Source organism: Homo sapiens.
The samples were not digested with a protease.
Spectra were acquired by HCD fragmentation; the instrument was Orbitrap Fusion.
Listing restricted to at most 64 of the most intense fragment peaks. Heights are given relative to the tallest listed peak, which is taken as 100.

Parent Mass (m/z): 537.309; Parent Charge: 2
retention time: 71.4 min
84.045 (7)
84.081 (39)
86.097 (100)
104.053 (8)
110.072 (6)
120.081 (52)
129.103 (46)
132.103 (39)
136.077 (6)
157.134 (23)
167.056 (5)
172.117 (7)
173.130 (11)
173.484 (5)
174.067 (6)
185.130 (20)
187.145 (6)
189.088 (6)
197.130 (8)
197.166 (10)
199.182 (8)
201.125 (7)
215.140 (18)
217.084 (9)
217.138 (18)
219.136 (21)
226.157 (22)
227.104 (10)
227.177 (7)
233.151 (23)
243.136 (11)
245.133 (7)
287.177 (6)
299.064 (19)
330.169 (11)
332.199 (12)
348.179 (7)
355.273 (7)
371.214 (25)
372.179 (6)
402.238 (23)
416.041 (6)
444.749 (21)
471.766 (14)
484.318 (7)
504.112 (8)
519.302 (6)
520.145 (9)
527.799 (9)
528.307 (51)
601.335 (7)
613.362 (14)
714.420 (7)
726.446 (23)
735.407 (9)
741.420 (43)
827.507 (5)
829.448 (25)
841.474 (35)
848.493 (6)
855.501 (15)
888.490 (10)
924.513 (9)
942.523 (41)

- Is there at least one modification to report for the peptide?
  No, none.

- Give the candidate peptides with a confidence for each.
  KILEEIDTL (almost certain, 99%)

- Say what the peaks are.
  86.10 imm. L/I, 528.31 parent-H2O^2, 942.52 b(8), 84.08 imm. K-NH3, 132.10 y(1), 841.47 b(7), 233.15 y(2), 726.45 b(6), 215.14 y(2)-H2O, 613.36 b(5), 471.77 b(8)^2, 330.17 y(3)-H2O, 924.51 b(8)-H2O, 84.05 imm. E-H2O, 355.27 b(3), 348.18 y(3), 484.32 b(4), 372.18 internal-LEE

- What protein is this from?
  BAG family molecular chaperone regulator 1 (BAG1, Q99933), residues 287 to 295.